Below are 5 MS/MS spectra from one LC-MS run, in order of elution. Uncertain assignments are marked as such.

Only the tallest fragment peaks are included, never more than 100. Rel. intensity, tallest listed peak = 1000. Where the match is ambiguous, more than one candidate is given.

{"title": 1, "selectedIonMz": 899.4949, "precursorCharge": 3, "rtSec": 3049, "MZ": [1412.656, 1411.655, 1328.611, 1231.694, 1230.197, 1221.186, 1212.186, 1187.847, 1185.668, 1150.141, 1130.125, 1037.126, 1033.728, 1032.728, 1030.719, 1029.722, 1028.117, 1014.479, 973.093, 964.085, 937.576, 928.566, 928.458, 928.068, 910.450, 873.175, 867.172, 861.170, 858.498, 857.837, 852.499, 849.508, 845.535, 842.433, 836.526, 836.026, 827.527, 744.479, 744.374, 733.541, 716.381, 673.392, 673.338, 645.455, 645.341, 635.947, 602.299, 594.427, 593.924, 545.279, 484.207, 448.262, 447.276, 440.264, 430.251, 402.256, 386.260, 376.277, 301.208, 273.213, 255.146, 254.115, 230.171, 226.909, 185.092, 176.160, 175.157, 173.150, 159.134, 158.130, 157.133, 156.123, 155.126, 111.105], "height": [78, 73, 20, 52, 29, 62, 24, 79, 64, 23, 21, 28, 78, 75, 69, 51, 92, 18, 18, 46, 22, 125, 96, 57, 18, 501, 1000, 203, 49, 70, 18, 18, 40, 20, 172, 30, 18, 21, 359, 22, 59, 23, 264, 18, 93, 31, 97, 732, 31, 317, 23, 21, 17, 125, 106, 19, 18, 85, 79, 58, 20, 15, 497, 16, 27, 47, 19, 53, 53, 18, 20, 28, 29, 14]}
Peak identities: [(594.427, "y4^2+"), (230.171, "whole tag"), (744.374, "b6"), (545.279, "b3"), (673.338, "b5"), (430.251, "b2"), (602.299, "b4"), (928.458, "b8"), (645.341, "a5"), (376.277, "y1"), (301.208, "b1"), (1187.847, "y4"), (1412.656, "b13-H3PO4 isotope"), (1411.655, "b13-H3PO4"), (716.381, "a6"), (273.213, "a1"), (928.068, "y11-H3PO4^2+"), (635.947, "y5-H3PO4^2+"), (836.026, "y9-H3PO4^2+"), (733.541, "y2"), (1328.611, "b12"), (402.256, "a2"), (910.450, "b8-H2O")]
Ranked matches:
- [TMT6plex]-AEDGAAPSPSSET[Phospho]PK[TMT6plex]K[TMT6plex]K[TMT6plex]	98%
Modified residues: a TMT 6/10/11-plex tag on the N-terminus, phosphorylation on T13, a TMT 6/10/11-plex tag on K15, a TMT 6/10/11-plex tag on K16 and a TMT 6/10/11-plex tag on K17
Precursor mass error: +0.9 ppm
Matched intensity: 47%

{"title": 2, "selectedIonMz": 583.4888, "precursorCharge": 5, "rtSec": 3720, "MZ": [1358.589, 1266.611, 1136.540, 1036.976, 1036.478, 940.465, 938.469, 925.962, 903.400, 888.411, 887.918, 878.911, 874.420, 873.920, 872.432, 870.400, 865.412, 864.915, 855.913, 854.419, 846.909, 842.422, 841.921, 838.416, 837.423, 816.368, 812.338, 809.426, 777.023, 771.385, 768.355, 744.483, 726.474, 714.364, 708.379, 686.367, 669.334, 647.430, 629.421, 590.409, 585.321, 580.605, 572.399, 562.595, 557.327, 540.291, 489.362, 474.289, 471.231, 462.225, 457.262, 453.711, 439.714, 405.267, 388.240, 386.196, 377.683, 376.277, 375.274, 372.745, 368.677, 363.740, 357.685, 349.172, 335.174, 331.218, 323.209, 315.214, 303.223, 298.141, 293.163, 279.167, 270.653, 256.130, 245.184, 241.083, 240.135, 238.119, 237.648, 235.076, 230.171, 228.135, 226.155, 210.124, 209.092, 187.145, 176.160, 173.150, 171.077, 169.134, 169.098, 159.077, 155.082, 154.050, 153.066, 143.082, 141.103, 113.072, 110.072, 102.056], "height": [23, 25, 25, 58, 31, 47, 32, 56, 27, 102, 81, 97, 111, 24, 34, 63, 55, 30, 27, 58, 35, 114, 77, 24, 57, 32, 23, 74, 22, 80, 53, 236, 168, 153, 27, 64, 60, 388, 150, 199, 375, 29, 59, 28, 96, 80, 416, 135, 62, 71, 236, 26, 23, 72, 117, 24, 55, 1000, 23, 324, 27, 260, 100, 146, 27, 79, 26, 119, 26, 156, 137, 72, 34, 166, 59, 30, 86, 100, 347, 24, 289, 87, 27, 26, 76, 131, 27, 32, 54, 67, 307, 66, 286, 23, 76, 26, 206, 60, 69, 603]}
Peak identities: [(376.277, "y1"), (102.056, "imm E"), (489.362, "y2"), (647.430, "y4"), (585.321, "b4-H3PO4"), (372.745, "y5^2+"), (169.098, "internal PA"), (230.171, "whole tag"), (155.082, "internal PG"), (363.740, "y5-H2O^2+"), (457.262, "b3-H3PO4"), (744.483, "y5"), (141.103, "internal PA-CO"), (590.409, "y3"), (726.474, "y5-H2O"), (256.130, "internal PGT"), (298.141, "internal PAE"), (714.364, "b5-H3PO4"), (629.421, "y4-H2O"), (315.214, "y4-H2O^2+"), (388.240, "b2"), (238.119, "internal PGT-H2O"), (240.135, "internal PAA"), (887.918, "b16-H3PO4^2+"), (771.385, "b6-H3PO4"), (331.218, "b1"), (159.077, "internal GT"), (572.399, "y3-H2O"), (245.184, "y2^2+"), (1036.976, "b19-H3PO4^2+ isotope"), (768.355, "b13-H3PO4^2+"), (872.432, "b7-H3PO4"), (1036.478, "b19-H3PO4^2+"), (303.223, "a1"), (143.082, "internal AA"), (235.076, "internal SM[Oxidation]"), (812.338, "b5")]
Ranked matches:
- [TMT6plex]-TGS[Phospho]QEGTSM[Oxidation]EGSRPAAPAEPGTLK[TMT6plex]	99%
Modified residues: a TMT 6/10/11-plex tag on the N-terminus, phosphorylation on S3, oxidation on M9 and a TMT 6/10/11-plex tag on K24
Precursor mass error: +2.9 ppm
Matched intensity: 65%

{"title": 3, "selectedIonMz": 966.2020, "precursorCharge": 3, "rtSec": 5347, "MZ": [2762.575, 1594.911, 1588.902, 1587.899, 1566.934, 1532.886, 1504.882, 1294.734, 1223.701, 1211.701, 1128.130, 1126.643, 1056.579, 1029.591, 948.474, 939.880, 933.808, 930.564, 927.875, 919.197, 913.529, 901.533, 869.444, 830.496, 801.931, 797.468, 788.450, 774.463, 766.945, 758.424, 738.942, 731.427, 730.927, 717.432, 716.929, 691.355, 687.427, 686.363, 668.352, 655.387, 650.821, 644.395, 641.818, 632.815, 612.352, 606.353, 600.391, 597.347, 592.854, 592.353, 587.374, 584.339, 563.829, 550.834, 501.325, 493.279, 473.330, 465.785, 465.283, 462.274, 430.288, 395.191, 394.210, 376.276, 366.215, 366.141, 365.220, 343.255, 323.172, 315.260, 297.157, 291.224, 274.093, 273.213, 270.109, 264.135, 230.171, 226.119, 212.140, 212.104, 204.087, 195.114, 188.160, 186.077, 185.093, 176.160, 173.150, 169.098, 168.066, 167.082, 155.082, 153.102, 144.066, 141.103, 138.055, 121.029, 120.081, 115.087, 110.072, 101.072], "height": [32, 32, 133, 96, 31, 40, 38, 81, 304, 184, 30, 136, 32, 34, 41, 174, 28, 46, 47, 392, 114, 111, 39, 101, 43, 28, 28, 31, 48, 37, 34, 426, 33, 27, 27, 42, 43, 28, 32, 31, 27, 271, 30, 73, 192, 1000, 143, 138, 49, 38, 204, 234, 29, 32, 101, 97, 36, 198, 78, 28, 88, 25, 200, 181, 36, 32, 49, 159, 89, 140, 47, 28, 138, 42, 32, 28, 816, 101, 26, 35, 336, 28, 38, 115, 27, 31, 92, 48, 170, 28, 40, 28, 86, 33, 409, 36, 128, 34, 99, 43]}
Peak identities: [(606.353, "b10-H3PO4^2+"), (230.171, "whole tag"), (731.427, "y5"), (1223.701, "y10"), (644.395, "y4"), (587.374, "y3"), (394.210, "internal APPQ"), (465.785, "b7^2+"), (612.352, "y10^2+"), (1211.701, "b10-H3PO4"), (376.276, "y1"), (343.255, "b1"), (600.391, "b4"), (315.260, "a1"), (1126.643, "y9"), (1588.902, "y14 isotope"), (913.529, "b7-NH3"), (901.533, "y7"), (501.325, "b3"), (830.496, "y6"), (226.119, "internal PQ"), (493.279, "internal PPQAV"), (1587.899, "y14"), (323.172, "internal PPQ"), (430.288, "b2"), (1294.734, "y11"), (365.220, "internal PPVA"), (169.098, "internal AP"), (297.157, "internal PQA"), (930.564, "b7"), (101.072, "imm Q"), (801.931, "b13^2+"), (687.427, "b5"), (155.082, "internal GP"), (1504.882, "b13-H3PO4"), (473.330, "a3"), (366.215, "y5^2+"), (212.104, "internal PN"), (1029.591, "y8"), (141.103, "internal AP-CO"), (774.463, "b6"), (563.829, "y9^2+"), (462.274, "internal PPVAP"), (195.114, "internal PP")]
Ranked matches:
- [TMT6plex]-LSAVSSRPTT[Phospho]PPVAPPQAVSGPNK[TMT6plex]	90%
- [TMT6plex]-LSAVSSRPT[Phospho]TPPVAPPQAVSGPNK[TMT6plex]	10%
The site of the modification is ambiguous.
Modified residues: a TMT 6/10/11-plex tag on the N-terminus, phosphorylation on T10 and a TMT 6/10/11-plex tag on K24
Precursor mass error: +7.5 ppm
Matched intensity: 61%

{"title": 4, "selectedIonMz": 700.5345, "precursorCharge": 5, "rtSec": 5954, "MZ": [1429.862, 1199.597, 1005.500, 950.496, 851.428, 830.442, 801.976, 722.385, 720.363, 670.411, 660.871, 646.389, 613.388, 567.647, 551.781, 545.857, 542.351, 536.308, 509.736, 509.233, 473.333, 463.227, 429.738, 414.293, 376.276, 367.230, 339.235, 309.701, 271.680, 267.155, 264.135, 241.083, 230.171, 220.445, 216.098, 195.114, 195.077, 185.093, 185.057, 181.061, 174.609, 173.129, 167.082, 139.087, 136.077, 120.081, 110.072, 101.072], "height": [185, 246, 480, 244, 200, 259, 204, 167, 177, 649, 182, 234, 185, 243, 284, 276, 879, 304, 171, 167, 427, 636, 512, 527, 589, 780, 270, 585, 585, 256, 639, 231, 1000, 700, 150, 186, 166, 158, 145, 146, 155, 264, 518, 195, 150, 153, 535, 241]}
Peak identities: [(230.171, "whole tag"), (542.351, "b3"), (670.411, "b5"), (463.227, "y4"), (414.293, "b2"), (1005.500, "y10"), (551.781, "y11^2+"), (830.442, "b6"), (1199.597, "y12"), (101.072, "imm Q"), (613.388, "b4"), (720.363, "y7")]
Ranked matches:
- [TMT6plex]-AIQAGC[Carbamidomethyl]S[Phospho]QEEDSVSLQSLSPPPSTGSLSNSR	55%
- [TMT6plex]-AIQAGC[Carbamidomethyl]SQEEDSVSLQSLS[Phospho]PPPSTGSLSNSR	15%
- [TMT6plex]-AIQAGC[Carbamidomethyl]SQEEDS[Phospho]VSLQSLSPPPSTGSLSNSR	5%
- [TMT6plex]-AIQAGC[Carbamidomethyl]SQEEDSVS[Phospho]LQSLSPPPSTGSLSNSR	5%
- something unlisted	20%
The site of the modification is ambiguous.

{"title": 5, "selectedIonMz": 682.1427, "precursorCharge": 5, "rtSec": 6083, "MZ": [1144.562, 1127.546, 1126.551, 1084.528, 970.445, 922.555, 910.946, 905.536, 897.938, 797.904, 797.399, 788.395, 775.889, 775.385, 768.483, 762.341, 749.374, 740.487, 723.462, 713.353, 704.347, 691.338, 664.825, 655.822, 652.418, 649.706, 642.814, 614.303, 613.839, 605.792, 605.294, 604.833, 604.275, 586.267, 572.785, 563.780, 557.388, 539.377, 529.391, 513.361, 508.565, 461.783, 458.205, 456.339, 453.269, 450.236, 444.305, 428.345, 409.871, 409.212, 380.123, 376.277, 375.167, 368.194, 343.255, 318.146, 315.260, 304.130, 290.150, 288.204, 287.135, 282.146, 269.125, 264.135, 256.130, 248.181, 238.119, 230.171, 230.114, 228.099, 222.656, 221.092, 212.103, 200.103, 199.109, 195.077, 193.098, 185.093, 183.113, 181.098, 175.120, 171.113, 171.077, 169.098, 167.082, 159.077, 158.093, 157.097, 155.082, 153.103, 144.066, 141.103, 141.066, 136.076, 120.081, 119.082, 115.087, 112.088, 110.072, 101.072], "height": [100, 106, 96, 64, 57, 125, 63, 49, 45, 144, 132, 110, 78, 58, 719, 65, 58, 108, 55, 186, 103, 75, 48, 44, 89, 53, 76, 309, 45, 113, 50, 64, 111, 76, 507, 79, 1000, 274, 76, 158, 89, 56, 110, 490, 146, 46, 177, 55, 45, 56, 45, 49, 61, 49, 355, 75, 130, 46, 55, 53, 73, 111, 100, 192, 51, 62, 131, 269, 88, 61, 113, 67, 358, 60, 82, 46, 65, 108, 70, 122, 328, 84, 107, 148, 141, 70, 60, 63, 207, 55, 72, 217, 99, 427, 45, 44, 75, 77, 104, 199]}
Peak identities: [(557.388, "b3"), (768.483, "b5"), (572.785, "y9^2+"), (456.339, "b2"), (136.076, "imm Y"), (212.103, "internal PN"), (343.255, "b1"), (175.120, "y1"), (614.303, "y10-H3PO4^2+"), (539.377, "b3-H2O"), (230.171, "whole tag"), (141.103, "internal PA-CO"), (155.082, "internal PG"), (101.072, "imm Q"), (713.353, "y12-H3PO4^2+"), (444.305, "y3"), (169.098, "internal PA"), (797.904, "y14-H3PO4^2+ isotope"), (167.082, "internal SP-H2O"), (797.399, "y14-H3PO4^2+"), (238.119, "internal SPA-H2O"), (315.260, "a1"), (922.555, "b7"), (181.098, "internal TP-H2O"), (222.656, "y3^2+"), (604.275, "internal PGYGTQ"), (740.487, "a5"), (185.093, "internal SP"), (1127.546, "y9-H2O isotope"), (1144.562, "y9"), (269.125, "internal NPG"), (141.066, "internal GT-H2O"), (1126.551, "y9-H2O"), (508.565, "y12^3+"), (230.114, "internal TQ"), (171.113, "internal TP-CO"), (199.109, "internal TP"), (563.780, "y9-H2O^2+"), (112.088, "imm R-NH3"), (529.391, "a3"), (586.267, "internal PNPGYG"), (318.146, "internal PGY"), (287.135, "internal GTQ"), (159.077, "internal GT"), (221.092, "internal GY"), (193.098, "internal GY-CO"), (762.341, "y12^2+"), (157.097, "internal VG"), (375.167, "internal PGYG"), (158.093, "y1-NH3"), (409.212, "y6^2+"), (428.345, "a2"), (256.130, "internal SPA"), (905.536, "b7-NH3"), (664.825, "y11-H3PO4^2+"), (380.123, "internal PTT[Phospho]")]
Ranked matches:
- [TMT6plex]-LLTPNPGYGTQVGTSPAPTT[Phospho]PTEEEDLRR	90%
Modified residues: a TMT 6/10/11-plex tag on the N-terminus and phosphorylation on T20
Precursor mass error: +3.4 ppm
Matched intensity: 75%

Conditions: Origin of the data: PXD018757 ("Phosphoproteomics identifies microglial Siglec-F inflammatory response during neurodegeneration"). Taxonomy: Mus musculus. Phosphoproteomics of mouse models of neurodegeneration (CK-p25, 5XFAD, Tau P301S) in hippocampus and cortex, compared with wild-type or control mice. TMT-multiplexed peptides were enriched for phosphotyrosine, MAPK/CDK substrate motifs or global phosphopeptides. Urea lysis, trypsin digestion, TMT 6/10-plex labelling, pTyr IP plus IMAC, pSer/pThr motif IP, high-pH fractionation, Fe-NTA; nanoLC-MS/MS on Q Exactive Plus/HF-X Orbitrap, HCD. The enzyme used for digestion was trypsin. The peptide ions were fragmented by HCD.